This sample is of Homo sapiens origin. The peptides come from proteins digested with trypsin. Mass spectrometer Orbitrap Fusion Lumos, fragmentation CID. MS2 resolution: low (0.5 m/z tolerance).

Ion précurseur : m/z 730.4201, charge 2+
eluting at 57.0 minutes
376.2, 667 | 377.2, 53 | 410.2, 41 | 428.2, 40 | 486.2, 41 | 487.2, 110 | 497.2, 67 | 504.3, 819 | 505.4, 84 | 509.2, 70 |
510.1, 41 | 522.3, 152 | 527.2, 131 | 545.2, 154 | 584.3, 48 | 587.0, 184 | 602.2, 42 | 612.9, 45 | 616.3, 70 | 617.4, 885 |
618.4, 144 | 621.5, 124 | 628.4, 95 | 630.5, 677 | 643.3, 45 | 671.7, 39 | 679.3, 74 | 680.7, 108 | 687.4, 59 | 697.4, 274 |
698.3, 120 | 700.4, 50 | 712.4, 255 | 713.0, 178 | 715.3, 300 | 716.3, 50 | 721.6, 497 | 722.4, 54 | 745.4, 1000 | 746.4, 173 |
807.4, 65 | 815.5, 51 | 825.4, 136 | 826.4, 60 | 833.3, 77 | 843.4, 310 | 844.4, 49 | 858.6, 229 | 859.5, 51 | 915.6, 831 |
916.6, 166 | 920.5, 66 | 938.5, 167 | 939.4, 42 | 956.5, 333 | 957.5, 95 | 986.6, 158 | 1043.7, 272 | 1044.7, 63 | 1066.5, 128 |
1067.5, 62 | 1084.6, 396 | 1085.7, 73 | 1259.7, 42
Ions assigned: [(376.2, "y1+"), (504.3, "y2+"), (617.4, "y3+"), (745.4, "y4+"), (858.6, "y5+"), (915.6, "y6+"), (986.6, "y7+"), (1043.7, "y8+"), (522.3, "y8++"), (587.0, "y9++"), (1259.7, "y10+"), (630.5, "y10++"), (545.2, "b6+"), (602.2, "b7+"), (715.3, "b8+"), (843.4, "b9+"), (956.5, "b10+"), (1084.6, "b11+"), (486.2, "y2-H2O+"), (621.5, "y10-H2O++"), (527.2, "b6-H2O+"), (584.3, "b7-H2O+"), (697.4, "b8-H2O+"), (825.4, "b9-H2O+"), (938.5, "b10-H2O+"), (1066.5, "b11-H2O+"), (687.4, "a8+"), (815.5, "a9+"), (721.6, "p-H2O++"), (377.2, "y1+ isotope"), (505.4, "y2+ isotope"), (618.4, "y3+ isotope"), (698.3, "b8-H2O+ isotope"), (716.3, "b8+ isotope"), (746.4, "y4+ isotope"), (844.4, "b9+ isotope"), (859.5, "y5+ isotope"), (916.6, "y6+ isotope"), (957.5, "b10+ isotope"), (1044.7, "y8+ isotope"), (1085.7, "b11+ isotope")]
First choice: VTSEGAGLQLQK[TMT6plex] - 99%
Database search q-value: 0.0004; Source protein: Lysosomal alpha-glucosidase (GAA, P10253); Location: 892-903; Precursor neutral mass: 1458.826 Da; Residues whose order the peaks leave open: V1-T2